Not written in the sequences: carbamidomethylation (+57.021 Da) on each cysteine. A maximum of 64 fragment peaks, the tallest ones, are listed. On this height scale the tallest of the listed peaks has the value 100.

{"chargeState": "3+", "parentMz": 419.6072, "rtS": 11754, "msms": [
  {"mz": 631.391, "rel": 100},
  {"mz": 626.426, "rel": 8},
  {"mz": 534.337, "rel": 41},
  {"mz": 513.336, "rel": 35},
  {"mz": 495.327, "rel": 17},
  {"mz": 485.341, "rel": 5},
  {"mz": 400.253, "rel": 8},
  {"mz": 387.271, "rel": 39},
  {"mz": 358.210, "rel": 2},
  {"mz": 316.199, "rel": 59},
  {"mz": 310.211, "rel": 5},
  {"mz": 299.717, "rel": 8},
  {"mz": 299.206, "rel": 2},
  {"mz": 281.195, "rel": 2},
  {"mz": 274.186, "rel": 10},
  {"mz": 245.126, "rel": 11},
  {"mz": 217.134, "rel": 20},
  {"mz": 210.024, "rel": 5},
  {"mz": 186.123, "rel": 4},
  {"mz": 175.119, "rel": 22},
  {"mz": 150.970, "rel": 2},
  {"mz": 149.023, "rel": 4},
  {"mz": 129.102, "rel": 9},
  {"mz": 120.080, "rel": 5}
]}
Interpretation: GKLTLLPFLVR
Conf.: 75%
Competing matches: GKLTLLPFIVR (prob. 25%)
Leucine and isoleucine cannot be told apart here.
Peak labels, taking the likeliest candidate: y5 at 631.391 | y5^2+ at 316.199 | y4 at 534.337 | y3 at 387.271 | b5 at 513.336 | y1 at 175.119 | internal PF-28 at 217.134 | b5-18 at 495.327 | internal PF at 245.126 | y2 at 274.186 | b6 at 626.426 | b4 at 400.253 | a5 at 485.341 | imm(F) at 120.080 | b2 at 186.123 | internal LPF at 358.210 | b3 at 299.206 | b3-18 at 281.195

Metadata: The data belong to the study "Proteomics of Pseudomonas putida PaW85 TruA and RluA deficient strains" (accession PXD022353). Derived from Pseudomonas putida KT2440. Sample details: strain: PaW85 (KT2440 isogenic); material: whole cells; genotype: wild type; medium: M9 glucose + casamino acids; time: mid-log phase. The digestion used trypsin. Data were collected on LTQ Orbitrap XL.